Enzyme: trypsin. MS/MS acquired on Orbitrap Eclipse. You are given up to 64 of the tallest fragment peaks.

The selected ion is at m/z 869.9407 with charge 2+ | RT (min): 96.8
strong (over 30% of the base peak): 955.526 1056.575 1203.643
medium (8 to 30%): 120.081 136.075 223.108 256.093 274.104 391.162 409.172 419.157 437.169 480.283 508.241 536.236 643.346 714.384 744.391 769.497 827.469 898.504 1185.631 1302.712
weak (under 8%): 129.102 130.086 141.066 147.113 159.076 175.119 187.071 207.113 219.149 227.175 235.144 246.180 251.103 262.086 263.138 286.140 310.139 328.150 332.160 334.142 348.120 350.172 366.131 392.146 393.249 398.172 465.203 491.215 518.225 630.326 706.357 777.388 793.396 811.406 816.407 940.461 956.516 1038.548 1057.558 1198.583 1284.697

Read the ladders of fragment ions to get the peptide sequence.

Charge 2+ and m/z 869.9407 put the neutral mass of the precursor at 1737.867 Da.

For the y series, read from the C-terminus and start from water plus a proton (19.018):
y1 147.113: +128.095 = K
y2 246.180: +99.067 = V
y3 393.249: +147.069 = F
y4 480.283: +87.034 = S
y5 643.346: +163.063 = Y
y6 714.384: +71.038 = A
y7 827.469: +113.085 = L/I
y8 898.504: +71.035 = A
y9 955.526: +57.022 = G
y10 1056.575: +101.049 = T
y11 1203.643: +147.068 = F
y12 1302.712: +99.069 = V
Spacing between the final y ion and MH+: 436.16 = residues not identified by this step

b series, N-terminal residue first, counted from a proton (1.007):
b(n) 187.071: +186.064 = a gap that may be W, or A + D, or E + G (this step gives no order)
b(n) 274.104: +87.033 = S
b(n) 437.169: +163.065 = Y
b(n) 536.236: +99.067 = V

Putting the steps together: [186.064]SYVFTGALAYSFVK. This is not a full sequence. Mass does not tell L from I, so L stands for either.

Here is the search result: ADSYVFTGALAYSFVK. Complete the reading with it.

AD weighs 186.064, for the gap of 186.064.
Calculated mass 1737.861 Da; observed 1737.867 Da.

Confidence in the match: 99%
Fragment annotation: [(147.113, "y(1)"), (246.180, "y(2)"), (393.249, "y(3)"), (480.283, "y(4)"), (643.346, "y(5)"), (714.384, "y(6)"), (827.469, "y(7)"), (898.504, "y(8)"), (955.526, "y(9)"), (1056.575, "y(10)"), (1203.643, "y(11)"), (1302.712, "y(12)"), (187.071, "b(2)"), (274.104, "b(3)"), (437.169, "b(4)"), (536.236, "b(5)"), (129.102, "y(1)-H2O"), (130.086, "y(1)-NH3"), (1185.631, "y(11)-H2O"), (1284.697, "y(12)-H2O"), (256.093, "b(3)-H2O"), (419.157, "b(4)-H2O"), (518.225, "b(5)-H2O"), (159.076, "a(2)"), (409.172, "a(4)"), (508.241, "a(5)"), (223.108, "SY-CO internal"), (235.144, "YV-CO internal"), (251.103, "SY internal"), (263.138, "YV internal"), (332.160, "SYV-H2O internal"), (348.120, "DSY-H2O internal"), (350.172, "SYV internal"), (366.131, "DSY internal"), (398.172, "YSF internal"), (120.081, "imm. F"), (136.075, "imm. Y")]